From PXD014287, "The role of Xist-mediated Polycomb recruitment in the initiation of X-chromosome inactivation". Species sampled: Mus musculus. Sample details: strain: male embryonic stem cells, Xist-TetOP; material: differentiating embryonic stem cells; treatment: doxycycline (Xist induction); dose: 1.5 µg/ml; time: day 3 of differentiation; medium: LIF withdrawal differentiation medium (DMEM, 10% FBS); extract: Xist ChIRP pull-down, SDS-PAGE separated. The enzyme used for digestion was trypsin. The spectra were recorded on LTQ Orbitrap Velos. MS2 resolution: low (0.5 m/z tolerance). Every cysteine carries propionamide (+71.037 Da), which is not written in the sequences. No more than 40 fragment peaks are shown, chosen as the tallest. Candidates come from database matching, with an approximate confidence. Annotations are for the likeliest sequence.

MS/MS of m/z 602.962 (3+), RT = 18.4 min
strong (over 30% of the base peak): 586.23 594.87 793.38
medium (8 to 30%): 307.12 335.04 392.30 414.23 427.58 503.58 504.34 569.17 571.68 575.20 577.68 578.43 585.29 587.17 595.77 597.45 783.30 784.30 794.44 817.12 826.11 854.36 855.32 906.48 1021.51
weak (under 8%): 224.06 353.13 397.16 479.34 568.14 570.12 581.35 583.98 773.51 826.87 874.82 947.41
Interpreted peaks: -
Match: unidentified
Neutral mass: 1805.864 Da